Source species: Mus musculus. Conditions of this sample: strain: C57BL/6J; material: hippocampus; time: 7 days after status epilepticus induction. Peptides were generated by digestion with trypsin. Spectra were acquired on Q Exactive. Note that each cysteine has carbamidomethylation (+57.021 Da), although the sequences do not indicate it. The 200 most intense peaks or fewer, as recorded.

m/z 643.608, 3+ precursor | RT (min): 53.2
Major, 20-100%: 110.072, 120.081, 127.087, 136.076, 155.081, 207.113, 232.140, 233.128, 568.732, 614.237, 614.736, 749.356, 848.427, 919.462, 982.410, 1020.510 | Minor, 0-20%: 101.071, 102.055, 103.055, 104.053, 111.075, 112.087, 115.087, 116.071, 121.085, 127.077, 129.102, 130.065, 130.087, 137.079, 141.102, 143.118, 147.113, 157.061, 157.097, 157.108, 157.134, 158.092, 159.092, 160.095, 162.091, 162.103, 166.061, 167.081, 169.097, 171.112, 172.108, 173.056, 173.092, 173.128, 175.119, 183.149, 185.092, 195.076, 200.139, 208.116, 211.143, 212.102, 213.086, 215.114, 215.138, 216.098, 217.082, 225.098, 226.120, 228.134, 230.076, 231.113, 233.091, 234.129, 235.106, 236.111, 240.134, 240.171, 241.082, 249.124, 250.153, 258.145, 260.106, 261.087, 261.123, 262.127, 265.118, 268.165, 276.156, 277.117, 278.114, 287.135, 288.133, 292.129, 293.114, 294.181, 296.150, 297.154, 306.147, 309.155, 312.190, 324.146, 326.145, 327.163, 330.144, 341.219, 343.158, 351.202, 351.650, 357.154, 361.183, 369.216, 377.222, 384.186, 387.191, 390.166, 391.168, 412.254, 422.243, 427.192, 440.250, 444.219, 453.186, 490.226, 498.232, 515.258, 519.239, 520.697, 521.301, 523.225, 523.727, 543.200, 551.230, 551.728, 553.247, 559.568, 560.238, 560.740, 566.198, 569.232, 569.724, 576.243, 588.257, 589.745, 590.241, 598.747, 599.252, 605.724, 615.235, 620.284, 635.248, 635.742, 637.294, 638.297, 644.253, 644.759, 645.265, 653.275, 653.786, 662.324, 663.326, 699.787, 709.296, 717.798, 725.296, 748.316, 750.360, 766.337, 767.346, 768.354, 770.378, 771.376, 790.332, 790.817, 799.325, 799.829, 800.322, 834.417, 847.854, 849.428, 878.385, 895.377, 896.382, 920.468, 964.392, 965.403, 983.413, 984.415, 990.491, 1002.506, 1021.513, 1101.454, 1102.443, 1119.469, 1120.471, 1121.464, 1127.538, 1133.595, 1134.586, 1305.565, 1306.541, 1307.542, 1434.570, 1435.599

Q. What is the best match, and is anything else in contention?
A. {"FSPYEWHSEEFEEGR": "99%"}

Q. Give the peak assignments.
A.
102.055	E immonium
110.072	H immonium
111.075	H immonium 13C
112.087	R-NH3 immonium
120.081	F immonium
121.085	F immonium 13C
136.076	Y immonium
137.079	Y immonium 13C
157.108	y1-H2O
158.092	y1-NH3
159.092	W immonium
160.095	W immonium 13C
175.119	y1
207.113	a2
208.116	a2 13C
215.114	y2-NH3
232.140	y2
235.106	b2
236.111	b2 13C
361.183	y3
390.166	int. PYE
391.168	int. PYE 13C
453.186	int. EWH
490.226	y4
551.230	y9-H2O++
551.728	y9-H2O++ 13C
560.238	y9++
560.740	y9++ 13C
576.243	int. PYEW
637.294	y5
638.297	y5 13C
653.275	y10++
717.798	y11++
766.337	y6
767.346	y6 13C
768.354	y6 13C2
790.332	y12-H2O++
790.817	y12-NH3++
799.325	y12++
799.829	y12++ 13C
847.854	y13++
895.377	y7
896.382	y7 13C
964.392	y8-H2O
965.403	y8-H2O 13C
982.410	y8
983.413	y8 13C
984.415	y8 13C2
1101.454	y9-H2O
1102.443	y9-NH3
1119.469	y9
1120.471	y9 13C

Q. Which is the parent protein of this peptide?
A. Glutamate receptor 1 (Gria1, P23818), residues 560 to 574.